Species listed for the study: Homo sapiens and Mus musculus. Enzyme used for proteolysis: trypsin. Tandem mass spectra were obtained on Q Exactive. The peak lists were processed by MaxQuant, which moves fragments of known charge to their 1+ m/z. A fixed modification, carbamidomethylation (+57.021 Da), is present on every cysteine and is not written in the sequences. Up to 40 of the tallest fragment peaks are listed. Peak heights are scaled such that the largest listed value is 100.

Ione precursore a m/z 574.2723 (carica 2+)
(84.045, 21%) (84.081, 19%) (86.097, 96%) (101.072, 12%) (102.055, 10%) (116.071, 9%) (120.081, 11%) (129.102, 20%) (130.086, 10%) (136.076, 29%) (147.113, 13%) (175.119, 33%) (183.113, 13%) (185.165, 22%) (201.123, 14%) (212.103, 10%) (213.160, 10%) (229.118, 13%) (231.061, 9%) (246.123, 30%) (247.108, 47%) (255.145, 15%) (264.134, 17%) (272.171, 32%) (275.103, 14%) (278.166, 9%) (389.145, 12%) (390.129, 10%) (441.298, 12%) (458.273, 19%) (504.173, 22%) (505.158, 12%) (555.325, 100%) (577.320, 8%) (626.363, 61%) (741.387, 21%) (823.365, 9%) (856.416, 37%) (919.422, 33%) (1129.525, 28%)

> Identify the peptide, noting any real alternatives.
QYDDAPSVPR (99%)

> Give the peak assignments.
84.045 = imm(Q-NH3) | 101.072 = a1 | 136.076 = imm(Y) | 175.119 = y1 | 231.061 = internal-DD | 255.145 = y2-NH3 | 264.134 = a2 | 272.171 = y2 | 275.103 = b2-NH3 | 278.166 = y5 2+ | 389.145 = b3-H2O | 390.129 = b3-NH3 | 458.273 = y4 | 504.173 = b4-H2O | 505.158 = b4-NH3 | 555.325 = y5 | 626.363 = y6 | 741.387 = y7 | 856.416 = y8

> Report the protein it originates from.
Junctional cadherin 5-associated protein (Jcad, Q5DTX6, Mus musculus), residues 472 to 481.

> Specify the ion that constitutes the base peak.
m/z 555.325 is assigned as y5, that is, the last 5 residues (PSVPR), charge 1+.

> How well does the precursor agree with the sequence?
The error is -0.4 ppm, given a calculated m/z of 574.2726.

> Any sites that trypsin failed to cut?
Zero.